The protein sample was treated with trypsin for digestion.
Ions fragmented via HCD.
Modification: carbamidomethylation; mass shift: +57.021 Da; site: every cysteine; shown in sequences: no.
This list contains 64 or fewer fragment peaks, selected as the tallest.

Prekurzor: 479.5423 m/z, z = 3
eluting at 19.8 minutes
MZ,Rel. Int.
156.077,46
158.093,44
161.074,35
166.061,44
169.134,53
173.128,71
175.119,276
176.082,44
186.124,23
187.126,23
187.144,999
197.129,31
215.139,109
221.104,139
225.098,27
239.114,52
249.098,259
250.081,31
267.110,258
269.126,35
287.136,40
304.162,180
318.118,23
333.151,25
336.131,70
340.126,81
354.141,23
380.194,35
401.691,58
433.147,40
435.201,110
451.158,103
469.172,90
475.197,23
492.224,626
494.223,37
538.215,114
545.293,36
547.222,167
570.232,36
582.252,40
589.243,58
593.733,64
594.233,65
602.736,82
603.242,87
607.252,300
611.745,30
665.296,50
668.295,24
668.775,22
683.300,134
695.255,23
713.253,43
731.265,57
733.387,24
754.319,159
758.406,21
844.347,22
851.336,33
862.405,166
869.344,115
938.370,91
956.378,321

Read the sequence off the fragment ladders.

Given a precursor m/z of 479.5423 and a charge of 3+, the neutral mass equals 1435.605 Da.

Beginning at water plus a proton (19.018), read the y ions from the C-terminus:
y1 175.119: +156.101 = R
y2 304.162: +129.043 = E
y3 435.201: +131.039 = M
y4 492.224: +57.023 = G
y5 607.252: +115.028 = D
y6 754.319: +147.067 = F
y7 869.344: +115.025 = D
y8 956.378: +87.034 = S
Mass difference, last y ion to MH+: 480.23 = an unread stretch

b ladder, starting at 1.007 for a proton, read from the N-terminus:
b2 215.139: +214.132 = possibly L/I + T
b? 683.300: +468.161 = an unread stretch

Across the two ladders, b 215.139 to the complement of y 956.378: 266.10 = possibly E + H

These steps get as far as [214.132 Da][266.10 Da]SDFDGMER, leaving the gaps open.

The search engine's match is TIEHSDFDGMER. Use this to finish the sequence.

Gap 214.132 -> TI (214.132)
Gap 266.10 -> EH (266.102)
Whole peptide: calculated 1435.604 Da, measured 1435.605.

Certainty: almost certain
Fragment annotation: y1 (175.12); y2 (304.16); y3 (435.20); y4 (492.22); y5 (607.25); y6 (754.32); y7 (869.34); y8 (956.38); y9++ (547.22); y10++ (611.75); b2 (215.14); b6 (683.30); y1-NH3 (158.09); y2-NH3 (287.14); y4-NH3 (475.20); y5-H2O (589.24); y7-H2O (851.34); y8-H2O (938.37); y9-H2O++ (538.22); y10-H2O++ (602.74); b2-H2O (197.13); b6-H2O (665.30); b6-H2O++ (333.15); a2 (187.14); int(HS) (225.10); int(EH-CO) (239.11); int(EH-H2O) (249.10); int(EH) (267.11); int(EHS-H2O) (336.13); int(HSD) (340.13); int(EHS) (354.14); int(IEH) (380.19); y10-H2O++ 13C (603.24)